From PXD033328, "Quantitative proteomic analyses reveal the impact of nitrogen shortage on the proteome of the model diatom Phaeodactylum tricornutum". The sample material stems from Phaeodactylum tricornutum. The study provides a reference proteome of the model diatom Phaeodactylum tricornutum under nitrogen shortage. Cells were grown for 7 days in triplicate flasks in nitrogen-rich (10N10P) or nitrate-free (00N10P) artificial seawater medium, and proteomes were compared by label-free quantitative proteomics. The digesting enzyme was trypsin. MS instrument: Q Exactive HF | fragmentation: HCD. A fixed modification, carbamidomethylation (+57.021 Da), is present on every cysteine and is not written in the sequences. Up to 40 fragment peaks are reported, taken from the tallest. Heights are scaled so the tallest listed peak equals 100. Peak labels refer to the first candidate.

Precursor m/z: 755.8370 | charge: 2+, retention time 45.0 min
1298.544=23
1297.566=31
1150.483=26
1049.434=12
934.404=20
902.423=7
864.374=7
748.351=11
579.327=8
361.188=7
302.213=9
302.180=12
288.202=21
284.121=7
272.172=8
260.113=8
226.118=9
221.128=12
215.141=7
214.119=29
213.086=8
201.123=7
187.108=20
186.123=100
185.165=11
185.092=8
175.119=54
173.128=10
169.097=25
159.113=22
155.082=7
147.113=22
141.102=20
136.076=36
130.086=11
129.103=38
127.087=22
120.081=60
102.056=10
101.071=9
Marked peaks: E immonium = 102.056 | F immonium = 120.081 | y1 = 175.119 | a2 = 186.123 | b2 = 214.119 | y2 = 288.202 | b3 = 361.188 | y6 = 748.351 | y8 = 934.404 | y9 = 1049.434 | y10 = 1150.483 | y11 = 1297.566
Candidate: NVFTDADDESEIR (firm, 99%)
Modifications: none
Theoretical neutral mass: 1509.6583 Da
Error: +0.7 ppm
Intensity explained: 49%
Cleavages seen: 7 of 12
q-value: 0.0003
Source protein: UDP-N-acetylglucosamine diphosphorylase (PHATRDRAFT_54703, B7G2T1)
Measured neutral mass: 1509.659 Da
Residues the ladder does not order: N1-V2, A6-D7, D8-E11